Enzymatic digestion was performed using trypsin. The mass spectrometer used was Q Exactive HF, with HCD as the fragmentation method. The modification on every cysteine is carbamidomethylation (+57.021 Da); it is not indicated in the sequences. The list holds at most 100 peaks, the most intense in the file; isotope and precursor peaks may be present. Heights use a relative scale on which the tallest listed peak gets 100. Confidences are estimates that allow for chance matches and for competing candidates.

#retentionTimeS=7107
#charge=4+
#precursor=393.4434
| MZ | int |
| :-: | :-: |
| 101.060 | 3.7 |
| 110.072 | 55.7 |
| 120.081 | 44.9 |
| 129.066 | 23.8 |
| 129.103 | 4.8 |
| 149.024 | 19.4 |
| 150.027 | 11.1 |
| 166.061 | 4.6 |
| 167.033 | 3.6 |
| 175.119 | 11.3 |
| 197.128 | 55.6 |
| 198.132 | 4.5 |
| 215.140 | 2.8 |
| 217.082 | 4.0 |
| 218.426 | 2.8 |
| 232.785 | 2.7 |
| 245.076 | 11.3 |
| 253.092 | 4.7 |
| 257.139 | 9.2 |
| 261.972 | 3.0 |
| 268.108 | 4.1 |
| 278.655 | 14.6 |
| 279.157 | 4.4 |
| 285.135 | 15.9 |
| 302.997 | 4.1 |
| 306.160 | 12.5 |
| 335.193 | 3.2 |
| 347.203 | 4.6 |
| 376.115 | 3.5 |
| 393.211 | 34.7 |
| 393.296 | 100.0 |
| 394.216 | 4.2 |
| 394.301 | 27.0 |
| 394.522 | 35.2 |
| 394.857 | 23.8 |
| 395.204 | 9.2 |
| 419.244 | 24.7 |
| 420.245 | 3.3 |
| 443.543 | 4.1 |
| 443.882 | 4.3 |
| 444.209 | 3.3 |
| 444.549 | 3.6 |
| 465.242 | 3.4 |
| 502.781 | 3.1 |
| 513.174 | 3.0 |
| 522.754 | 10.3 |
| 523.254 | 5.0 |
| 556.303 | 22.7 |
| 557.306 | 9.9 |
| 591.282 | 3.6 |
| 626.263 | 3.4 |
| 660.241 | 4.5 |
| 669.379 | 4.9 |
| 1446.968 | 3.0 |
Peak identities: 175.119 y1 +R, 306.160 y2 +M, 419.244 y3 +L, 556.303 y4 +H, 278.655 y4^2, 669.379 y5 +L, 335.193 y5^2, 465.242 y7^2 +EM, 522.754 y8^2 +D, 591.282 y9^2 +H, 443.543 y10^3 +F, 215.140 a2, 217.082 internal DE-28, 245.076 internal DE, 253.092 internal HD, 257.139 internal FH-28, 285.135 internal FH, 376.115 internal DEM, 513.174 internal HDEM, 110.072 imm. H, 120.081 imm. F, 279.157 y4^2+i, 420.245 y3+i, 443.882 y10^3+i, 523.254 y8^2+i, 557.306 y4+i
What it could be:
1. EIFHDEMLHLMR - 99%
Mods: none; Elemental formula: C69H107N19O19S2; Monoisotopic mass: 1569.7432 Da; Bond coverage: 9 of 11; Observed mass: 1569.744 Da